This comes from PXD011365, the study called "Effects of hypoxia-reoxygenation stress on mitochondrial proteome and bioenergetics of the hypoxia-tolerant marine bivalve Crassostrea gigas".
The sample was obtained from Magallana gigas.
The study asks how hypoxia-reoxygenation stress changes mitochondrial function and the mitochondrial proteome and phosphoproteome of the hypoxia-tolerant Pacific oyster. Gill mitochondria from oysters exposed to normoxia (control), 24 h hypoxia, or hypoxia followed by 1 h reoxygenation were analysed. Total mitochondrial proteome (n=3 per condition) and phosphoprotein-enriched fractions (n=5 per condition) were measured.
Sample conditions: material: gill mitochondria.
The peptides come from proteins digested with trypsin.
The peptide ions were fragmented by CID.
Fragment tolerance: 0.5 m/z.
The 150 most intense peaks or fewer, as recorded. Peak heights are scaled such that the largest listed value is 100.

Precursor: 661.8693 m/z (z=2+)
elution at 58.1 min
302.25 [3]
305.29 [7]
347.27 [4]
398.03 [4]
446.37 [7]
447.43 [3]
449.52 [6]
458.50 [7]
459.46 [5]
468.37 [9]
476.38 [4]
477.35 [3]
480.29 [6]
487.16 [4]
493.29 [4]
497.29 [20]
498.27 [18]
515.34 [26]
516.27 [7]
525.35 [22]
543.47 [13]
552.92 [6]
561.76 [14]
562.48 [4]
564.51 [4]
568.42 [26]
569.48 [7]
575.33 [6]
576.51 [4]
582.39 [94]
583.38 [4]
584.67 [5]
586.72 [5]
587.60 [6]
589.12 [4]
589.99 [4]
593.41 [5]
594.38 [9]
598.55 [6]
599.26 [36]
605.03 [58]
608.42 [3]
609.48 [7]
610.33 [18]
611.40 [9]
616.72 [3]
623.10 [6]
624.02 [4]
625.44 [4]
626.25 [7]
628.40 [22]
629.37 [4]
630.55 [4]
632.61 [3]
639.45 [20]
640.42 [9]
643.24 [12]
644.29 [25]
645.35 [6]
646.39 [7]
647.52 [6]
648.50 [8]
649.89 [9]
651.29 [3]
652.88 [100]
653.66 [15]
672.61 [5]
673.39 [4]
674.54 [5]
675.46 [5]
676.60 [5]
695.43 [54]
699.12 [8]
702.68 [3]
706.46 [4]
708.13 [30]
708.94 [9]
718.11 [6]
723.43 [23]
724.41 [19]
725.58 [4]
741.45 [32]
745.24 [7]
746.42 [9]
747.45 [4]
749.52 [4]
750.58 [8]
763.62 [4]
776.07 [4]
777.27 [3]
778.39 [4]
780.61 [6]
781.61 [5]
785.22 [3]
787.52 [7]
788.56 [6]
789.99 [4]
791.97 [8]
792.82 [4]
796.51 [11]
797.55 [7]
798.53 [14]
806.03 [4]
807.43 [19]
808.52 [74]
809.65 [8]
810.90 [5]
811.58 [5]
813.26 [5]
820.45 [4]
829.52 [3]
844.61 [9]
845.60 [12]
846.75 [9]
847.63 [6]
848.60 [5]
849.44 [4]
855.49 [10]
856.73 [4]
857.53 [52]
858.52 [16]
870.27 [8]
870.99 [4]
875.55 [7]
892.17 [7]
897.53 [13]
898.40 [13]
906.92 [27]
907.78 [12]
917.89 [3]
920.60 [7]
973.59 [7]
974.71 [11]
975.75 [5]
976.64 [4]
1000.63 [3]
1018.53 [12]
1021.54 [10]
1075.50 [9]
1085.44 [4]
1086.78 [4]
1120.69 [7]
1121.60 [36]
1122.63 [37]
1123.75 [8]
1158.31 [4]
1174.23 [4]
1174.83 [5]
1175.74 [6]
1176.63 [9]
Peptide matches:
#1 SLTNVILGGYGTK | 99%
Precursor mass error: -0.1 ppm | Intensity explained: 38% | Neutral mass: 1321.724 Da | Order taken from the database: S1-L2, N4-V5
Fragment annotation: parent-H2O^2 652.88; y6 582.39; y8 808.52; y7 695.43; y11 1122.63; b7 741.45; b5 515.34; b7-H2O 723.43; y5 525.35; b6 628.40; b5-H2O 497.29; b6-H2O 610.33; b8 798.53; b10 1018.53; y10 1021.54; b9 855.49; b12 1176.63; b11 1075.50; y4 468.37; y8 13C 809.65; y11 13C 1123.75; b5 13C 516.27; y3 305.29; b6 13C 629.37; y6 13C 583.38; b10-H2O 1000.63; b3 302.25